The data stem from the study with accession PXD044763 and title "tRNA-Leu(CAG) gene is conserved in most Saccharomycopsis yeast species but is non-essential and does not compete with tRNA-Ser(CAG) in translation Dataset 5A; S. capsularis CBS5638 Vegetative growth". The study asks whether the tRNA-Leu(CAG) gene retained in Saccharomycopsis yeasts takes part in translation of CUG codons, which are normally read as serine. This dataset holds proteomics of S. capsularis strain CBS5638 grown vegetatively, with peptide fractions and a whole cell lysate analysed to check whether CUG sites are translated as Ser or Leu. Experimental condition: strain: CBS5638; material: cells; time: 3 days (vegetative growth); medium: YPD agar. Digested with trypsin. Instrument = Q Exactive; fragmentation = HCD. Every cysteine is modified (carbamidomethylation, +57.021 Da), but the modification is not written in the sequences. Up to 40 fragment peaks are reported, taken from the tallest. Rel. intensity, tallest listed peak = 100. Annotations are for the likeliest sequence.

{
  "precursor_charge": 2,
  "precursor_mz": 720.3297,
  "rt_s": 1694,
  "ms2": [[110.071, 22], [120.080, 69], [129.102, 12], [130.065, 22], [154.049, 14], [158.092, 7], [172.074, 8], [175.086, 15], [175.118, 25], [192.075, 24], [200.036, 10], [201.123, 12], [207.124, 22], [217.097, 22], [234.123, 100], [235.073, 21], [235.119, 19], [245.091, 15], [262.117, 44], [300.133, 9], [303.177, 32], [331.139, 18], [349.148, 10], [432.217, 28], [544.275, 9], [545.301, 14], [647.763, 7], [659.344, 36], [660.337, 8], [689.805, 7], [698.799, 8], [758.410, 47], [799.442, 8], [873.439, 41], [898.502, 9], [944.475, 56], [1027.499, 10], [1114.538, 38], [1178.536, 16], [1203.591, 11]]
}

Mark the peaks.
y1: 175.118
y3: 303.177
y4: 432.217
y5: 545.301
y6: 659.344
y7: 758.410
y8: 873.439
y9: 944.475
y11: 1178.536
b2: 262.117
b3: 349.148
y1-NH3: 158.092
y11-CH4SO: 1114.538
b2-NH3: 245.091
b3-H2O: 331.139
a2: 234.123
int(SM[Oxidation]): 235.073
immonium F: 120.080

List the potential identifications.
NFSM[Oxidation]ADVNIEGAR - 0.99

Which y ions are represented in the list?
y1, y3, y4, y5, y6, y7, y8, y9 and y11.

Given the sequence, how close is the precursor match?
The computed m/z is 720.3328; the error is therefore -4.3 ppm.